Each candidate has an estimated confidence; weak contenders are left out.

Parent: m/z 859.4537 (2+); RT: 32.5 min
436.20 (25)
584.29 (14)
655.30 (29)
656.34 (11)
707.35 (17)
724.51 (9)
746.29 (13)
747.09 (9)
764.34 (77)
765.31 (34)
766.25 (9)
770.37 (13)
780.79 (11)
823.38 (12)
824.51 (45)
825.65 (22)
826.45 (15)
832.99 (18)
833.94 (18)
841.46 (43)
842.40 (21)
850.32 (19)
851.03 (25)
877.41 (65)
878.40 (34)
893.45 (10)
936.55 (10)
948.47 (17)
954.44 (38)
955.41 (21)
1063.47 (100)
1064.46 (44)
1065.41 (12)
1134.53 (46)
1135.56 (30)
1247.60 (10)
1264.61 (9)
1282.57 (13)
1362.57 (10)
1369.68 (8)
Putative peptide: LLEDLADALGGTISSSR (0.99)
Calculated mass: 1716.8894 Da; Mass error: +2.0 ppm; Species: Eubacterium limosum; Precursor neutral mass: 1716.893 Da; Order taken from the database: L1-E3, G11-I13, S15-R17
Annotation:
436.20 → y4
584.29 → b5
655.30 → b6
656.34 → b6 13C
707.35 → y7
746.29 → y8-18 or y15^2
764.34 → y8
765.31 → y8 13C
770.37 → b7
823.38 → b8-18
841.46 → b8
842.40 → b8 13C
850.32 → precursor-18^2
877.41 → y9
878.40 → y9 13C
936.55 → b9-18
948.47 → y10
954.44 → b9
955.41 → b9 13C
1063.47 → y11
1064.46 → y11 13C
1134.53 → y12
1135.56 → y12 13C
1247.60 → y13
1264.61 → b13-18
1282.57 → b13
1362.57 → y14
1369.68 → b14

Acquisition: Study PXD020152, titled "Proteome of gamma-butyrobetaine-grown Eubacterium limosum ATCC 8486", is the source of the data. This sample is of Eubacterium limosum origin. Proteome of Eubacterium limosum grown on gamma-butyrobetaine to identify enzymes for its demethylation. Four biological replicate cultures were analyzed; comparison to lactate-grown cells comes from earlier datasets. Sample details: strain: ATCC 8486; genome: CP019962.1; material: cells; treatment: gamma-butyrobetaine as growth substrate; dose: 50 mM; medium: defined anaerobic low salt medium. Cleavage enzyme: trypsin. MS instrument: Orbitrap Fusion. Fragment m/z values are accurate only to about 0.5.